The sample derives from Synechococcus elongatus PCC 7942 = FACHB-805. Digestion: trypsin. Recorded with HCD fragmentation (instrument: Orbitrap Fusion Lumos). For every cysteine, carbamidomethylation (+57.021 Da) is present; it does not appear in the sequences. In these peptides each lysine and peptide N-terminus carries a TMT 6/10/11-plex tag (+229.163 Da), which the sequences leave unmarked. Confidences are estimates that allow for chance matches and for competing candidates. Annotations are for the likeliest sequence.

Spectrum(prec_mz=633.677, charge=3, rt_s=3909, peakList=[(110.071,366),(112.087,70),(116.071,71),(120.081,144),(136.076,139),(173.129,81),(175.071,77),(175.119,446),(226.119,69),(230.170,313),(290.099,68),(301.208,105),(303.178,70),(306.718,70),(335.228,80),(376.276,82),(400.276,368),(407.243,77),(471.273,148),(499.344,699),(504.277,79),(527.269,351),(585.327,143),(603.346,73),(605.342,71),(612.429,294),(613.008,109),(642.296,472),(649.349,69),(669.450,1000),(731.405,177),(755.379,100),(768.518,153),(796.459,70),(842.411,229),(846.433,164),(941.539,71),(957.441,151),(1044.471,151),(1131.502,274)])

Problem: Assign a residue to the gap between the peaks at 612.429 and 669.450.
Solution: The spacing comes out at 57.021. That corresponds to glycine (G), residue mass 57.021.

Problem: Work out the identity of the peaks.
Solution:
175.119 → y1+
303.178 → y2+
527.269 → y4+
642.296 → y5+
755.379 → y6+
842.411 → y7+
957.441 → y8+
1044.471 → y9+
1131.502 → y10+
301.208 → b1+
400.276 → b2+
499.344 → b3+
612.429 → b4+
669.450 → b5+
768.518 → b6+
175.071 → int(SS)
290.099 → int(SSD)
110.071 → imm(H)
112.087 → imm(R-NH3)
230.170 → intact tag

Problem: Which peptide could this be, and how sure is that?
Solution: AVVLGVSSDSIDSHQR, probability 0.99